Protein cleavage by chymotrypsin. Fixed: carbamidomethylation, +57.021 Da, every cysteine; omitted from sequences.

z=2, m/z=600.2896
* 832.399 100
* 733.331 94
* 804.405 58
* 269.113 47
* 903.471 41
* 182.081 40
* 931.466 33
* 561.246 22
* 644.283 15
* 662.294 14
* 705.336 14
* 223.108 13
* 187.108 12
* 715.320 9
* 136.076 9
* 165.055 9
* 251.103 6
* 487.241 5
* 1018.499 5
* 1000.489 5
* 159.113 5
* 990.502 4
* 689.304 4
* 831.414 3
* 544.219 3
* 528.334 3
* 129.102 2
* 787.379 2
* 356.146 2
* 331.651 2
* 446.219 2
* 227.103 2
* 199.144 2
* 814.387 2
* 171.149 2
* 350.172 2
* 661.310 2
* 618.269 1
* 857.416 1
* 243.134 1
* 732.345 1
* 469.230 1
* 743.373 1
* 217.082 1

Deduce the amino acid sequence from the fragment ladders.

Taking the precursor at m/z 600.2896 with its charge of 2+, we get a neutral mass of 1198.565 Da.

b-ion ladder, read starting at the N-terminus, from a single proton (1.007):
b ion 446.219: +445.212 = a stretch of undetermined residues
b ion 561.246: +115.027 = D
b ion 662.294: +101.048 = T
b ion 733.331: +71.037 = A
b ion 832.399: +99.068 = V
b ion 931.466: +99.067 = V
b ion 1018.499: +87.033 = S
Between the last b ion and the whole peptide (MH+ - H2O): 163.06 = Y

These singly charged ions give only part of the sequence: [445.212 Da]DTAVVSY.

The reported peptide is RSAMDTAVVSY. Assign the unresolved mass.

RSAM weighs 445.211, for the gap of 445.212.
Whole peptide: calculated 1198.565 Da, measured 1198.565.

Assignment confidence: 0.99
Peaks accounted for: 182.081 y1, 269.113 y2, 446.219 b4, 561.246 b5, 662.294 b6, 331.651 b6++, 733.331 b7, 832.399 b8, 931.466 b9, 1018.499 b10, 251.103 y2-H2O, 350.172 y3-H2O, 544.219 b5-NH3, 644.283 b6-H2O, 715.320 b7-H2O, 814.387 b8-H2O, 1000.489 b10-H2O, 705.336 a7, 804.405 a8, 903.471 a9, 990.502 a10, 159.113 int VS-CO, 171.149 int VV-CO, 187.108 int VS, 199.144 int VV, 217.082 int DT, 136.076 Imm-Y